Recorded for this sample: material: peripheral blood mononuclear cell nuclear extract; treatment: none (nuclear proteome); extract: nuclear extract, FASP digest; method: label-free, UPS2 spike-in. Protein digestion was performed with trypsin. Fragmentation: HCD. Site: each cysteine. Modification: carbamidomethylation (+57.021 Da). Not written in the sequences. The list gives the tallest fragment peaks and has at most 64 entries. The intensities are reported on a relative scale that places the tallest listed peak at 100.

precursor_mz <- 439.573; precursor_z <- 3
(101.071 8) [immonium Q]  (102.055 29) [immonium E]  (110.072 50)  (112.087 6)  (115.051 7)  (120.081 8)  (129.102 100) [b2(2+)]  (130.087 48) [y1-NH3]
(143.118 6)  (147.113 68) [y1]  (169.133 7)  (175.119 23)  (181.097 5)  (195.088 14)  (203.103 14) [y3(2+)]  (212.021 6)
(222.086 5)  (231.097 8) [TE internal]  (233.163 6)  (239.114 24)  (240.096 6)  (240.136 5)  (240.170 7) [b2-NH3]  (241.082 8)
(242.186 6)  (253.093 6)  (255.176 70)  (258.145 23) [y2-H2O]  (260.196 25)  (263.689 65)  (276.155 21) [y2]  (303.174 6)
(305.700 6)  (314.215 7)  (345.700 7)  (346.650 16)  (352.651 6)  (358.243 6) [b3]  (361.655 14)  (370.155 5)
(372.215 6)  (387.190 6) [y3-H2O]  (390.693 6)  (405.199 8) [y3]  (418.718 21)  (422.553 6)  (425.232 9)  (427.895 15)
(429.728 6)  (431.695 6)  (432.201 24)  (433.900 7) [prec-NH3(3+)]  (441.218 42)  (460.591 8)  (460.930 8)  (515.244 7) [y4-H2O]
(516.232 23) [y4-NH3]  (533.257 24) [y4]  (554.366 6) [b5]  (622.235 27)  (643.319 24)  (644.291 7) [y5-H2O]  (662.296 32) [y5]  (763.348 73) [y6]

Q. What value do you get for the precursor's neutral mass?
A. The m/z less the proton mass (1.00728), all multiplied by 3, is 1315.697 Da.

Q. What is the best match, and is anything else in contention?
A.
* KKTPVTEQEEK - 99%